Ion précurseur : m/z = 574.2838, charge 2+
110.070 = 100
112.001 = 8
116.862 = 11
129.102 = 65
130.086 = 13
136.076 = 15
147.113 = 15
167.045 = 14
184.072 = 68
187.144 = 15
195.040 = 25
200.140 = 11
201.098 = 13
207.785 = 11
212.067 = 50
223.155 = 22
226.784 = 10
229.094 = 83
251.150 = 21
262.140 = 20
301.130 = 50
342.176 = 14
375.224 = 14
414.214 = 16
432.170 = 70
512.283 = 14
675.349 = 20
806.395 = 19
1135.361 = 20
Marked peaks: y1+ = 147.113, y2+ = 262.140, y3+ = 375.224, y4+ = 512.283, y5+ = 675.349, y6+ = 806.395, b2+ = 229.094, b3+ = 342.176, y1-H2O+ = 129.102, y1-NH3+ = 130.086, b2-NH3+ = 212.067, a2+ = 201.098, int(HI-CO) = 223.155, int(HI) = 251.150, int(YH) = 301.130, int(YHI) = 414.214, int(MYH) = 432.170, imm H = 110.070, imm Y = 136.076
ID: NNIMYHIDK
Probability: 99%
Monoisotopic mass: 1146.5492 Da; Matched intensity: 77%; From protein: FprA family A-type flavoprotein (FUT82_13570, A0A0B7GWN0); Precursor neutral mass: 1146.553 Da; Residues whose order the peaks leave open: none

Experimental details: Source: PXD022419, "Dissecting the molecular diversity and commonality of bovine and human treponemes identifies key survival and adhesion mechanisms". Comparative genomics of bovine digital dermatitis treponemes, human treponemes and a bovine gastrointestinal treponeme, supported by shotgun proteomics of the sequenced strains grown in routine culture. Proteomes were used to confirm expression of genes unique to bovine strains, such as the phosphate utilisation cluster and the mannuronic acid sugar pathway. The sample: material: cell pellet. The digest was prepared with trypsin. For these measurements the instrument was Q Exactive.